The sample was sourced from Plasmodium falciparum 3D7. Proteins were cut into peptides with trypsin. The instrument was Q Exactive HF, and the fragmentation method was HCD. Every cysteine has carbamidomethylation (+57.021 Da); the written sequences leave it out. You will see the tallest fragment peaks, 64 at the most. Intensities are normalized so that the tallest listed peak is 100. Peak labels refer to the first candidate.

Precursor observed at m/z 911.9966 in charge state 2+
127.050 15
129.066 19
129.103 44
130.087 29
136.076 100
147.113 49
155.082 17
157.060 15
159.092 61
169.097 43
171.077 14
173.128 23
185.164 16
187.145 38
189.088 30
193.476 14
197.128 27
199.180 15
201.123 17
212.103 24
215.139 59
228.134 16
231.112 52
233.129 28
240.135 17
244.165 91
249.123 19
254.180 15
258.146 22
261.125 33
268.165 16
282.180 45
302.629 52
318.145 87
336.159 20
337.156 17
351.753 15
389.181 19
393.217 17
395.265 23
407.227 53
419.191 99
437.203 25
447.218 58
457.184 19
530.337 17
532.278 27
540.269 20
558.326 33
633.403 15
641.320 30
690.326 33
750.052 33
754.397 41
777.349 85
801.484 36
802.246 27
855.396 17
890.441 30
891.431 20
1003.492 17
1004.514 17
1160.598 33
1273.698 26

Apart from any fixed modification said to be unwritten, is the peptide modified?
No modifications to list.

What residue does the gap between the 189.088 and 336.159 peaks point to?
Here the gap is 147.071, a match for phenylalanine (F) with its residue mass of 147.068.

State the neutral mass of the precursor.
First m/z − 1.00728, then × 2: 1821.979 Da.

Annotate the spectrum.
147.113 = y1 +K; 244.165 = y2 +P; 407.227 = y3 +Y; 633.403 = y5 +IL; 801.484 = y7 +PA; 1160.598 = y10 +TEE; 1273.698 = y11 +I; 189.088 = b2 +TS; 336.159 = b3 +F; 437.203 = b4 +T; 129.103 = y1-18; 130.087 = y1-17; 171.077 = b2-18; 318.145 = b3-18; 419.191 = b4-18; 532.278 = b5-18; 282.180 = int. PAI; 395.265 = int. PAIL; 558.326 = int. PAILY; 136.076 = Y immonium

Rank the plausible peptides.
TSFTIITEEPAILYPK, probability 99%

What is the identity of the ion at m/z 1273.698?
mz=1273.698; ion=y11; description=the last 11 residues (ITEEPAILYPK), charge 1+